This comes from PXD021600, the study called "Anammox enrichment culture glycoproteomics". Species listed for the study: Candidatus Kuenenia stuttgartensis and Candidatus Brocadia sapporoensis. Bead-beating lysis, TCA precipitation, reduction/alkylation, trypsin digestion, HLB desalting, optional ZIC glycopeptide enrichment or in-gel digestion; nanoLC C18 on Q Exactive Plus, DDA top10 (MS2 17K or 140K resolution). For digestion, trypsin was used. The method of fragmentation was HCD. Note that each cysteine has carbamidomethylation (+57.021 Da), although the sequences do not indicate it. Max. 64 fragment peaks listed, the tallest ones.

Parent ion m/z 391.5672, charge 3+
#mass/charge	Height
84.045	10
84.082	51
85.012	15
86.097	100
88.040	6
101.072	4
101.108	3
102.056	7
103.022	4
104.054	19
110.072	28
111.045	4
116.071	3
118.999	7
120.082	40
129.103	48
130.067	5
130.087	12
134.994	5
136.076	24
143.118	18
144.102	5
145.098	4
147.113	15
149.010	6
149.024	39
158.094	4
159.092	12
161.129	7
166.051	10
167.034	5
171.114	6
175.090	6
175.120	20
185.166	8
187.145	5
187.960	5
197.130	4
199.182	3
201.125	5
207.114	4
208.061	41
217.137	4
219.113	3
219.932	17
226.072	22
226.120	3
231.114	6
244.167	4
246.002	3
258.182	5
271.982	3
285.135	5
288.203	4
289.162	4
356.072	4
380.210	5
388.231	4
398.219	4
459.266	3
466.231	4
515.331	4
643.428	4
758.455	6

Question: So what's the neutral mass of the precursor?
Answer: Multiplying (m/z − 1.00728) by 3 gives a neutral mass of 1171.680 Da.

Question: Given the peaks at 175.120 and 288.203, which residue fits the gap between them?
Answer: A gap of 113.083 fits leucine or isoleucine (L/I), residue mass 113.084.

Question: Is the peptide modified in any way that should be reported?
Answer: No reportable modification.

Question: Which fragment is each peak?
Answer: 175.120 y1 +R, 288.203 y2 +L, 515.331 y4 +NI, 643.428 y5 +K, 758.455 y6 +D, 158.094 y1-17, 175.090 a2, 84.082 imm(K-17), 86.097 imm(L/I), 88.040 imm(D), 101.108 imm(K), 104.054 imm(M)

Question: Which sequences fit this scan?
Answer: MAVIDKNILR, probability 0.99

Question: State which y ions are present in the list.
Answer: y1, y2, y4, y5 and y6.

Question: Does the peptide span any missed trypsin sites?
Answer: The number of missed sites is 1: after K6.

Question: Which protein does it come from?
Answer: Transcription antitermination protein NusB (nusB, Q1PUX1, Kuenenia stuttgartiensis), residues 76 to 85.

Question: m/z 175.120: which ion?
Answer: Peak m/z 175.120 -> y1: the last residue (R), charge 1+.